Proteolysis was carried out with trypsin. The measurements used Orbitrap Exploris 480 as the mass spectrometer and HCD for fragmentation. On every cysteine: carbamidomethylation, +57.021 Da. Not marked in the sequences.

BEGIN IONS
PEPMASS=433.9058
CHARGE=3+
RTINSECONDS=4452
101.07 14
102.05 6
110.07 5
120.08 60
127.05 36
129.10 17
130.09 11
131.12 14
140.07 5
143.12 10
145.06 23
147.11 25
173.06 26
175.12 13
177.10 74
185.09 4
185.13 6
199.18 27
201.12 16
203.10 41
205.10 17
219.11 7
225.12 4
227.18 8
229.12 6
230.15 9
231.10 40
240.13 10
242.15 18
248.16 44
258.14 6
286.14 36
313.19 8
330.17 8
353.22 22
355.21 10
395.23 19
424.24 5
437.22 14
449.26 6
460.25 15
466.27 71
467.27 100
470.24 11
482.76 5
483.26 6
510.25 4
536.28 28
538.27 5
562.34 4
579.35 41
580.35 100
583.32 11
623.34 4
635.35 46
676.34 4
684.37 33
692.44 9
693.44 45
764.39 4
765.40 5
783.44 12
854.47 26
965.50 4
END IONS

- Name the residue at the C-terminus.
  Lysine [K].

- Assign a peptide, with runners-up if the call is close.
  GFLQAVTLDHAK
Posterior probability: 0.99
Other candidates: none

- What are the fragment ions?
  y1 = 147.11; y3 = 355.21; y4 = 470.24; y5 = 583.32; y6 = 684.37; y7 = 783.44; y8 = 854.47; b2 = 205.10; y1-H2O = 129.10; y1-NH3 = 130.09; y2-NH3 = 201.12; y9-NH3 = 965.50; y9-H2O 2+ = 482.76; y9-NH3 2+ = 483.26; a2 = 177.10; internal LQA = 313.19; internal TLD = 330.17; internal LDHA = 437.22; immonium Q = 101.07; immonium H = 110.07; immonium F = 120.08
Probably co-isolated: GDLIAFTK/2 at m/z 432.74, with b2 = 173.06; y2 = 248.16; b3 = 286.14; y3 = 395.23; y4 = 466.27; y5 = 579.35; y6 = 692.44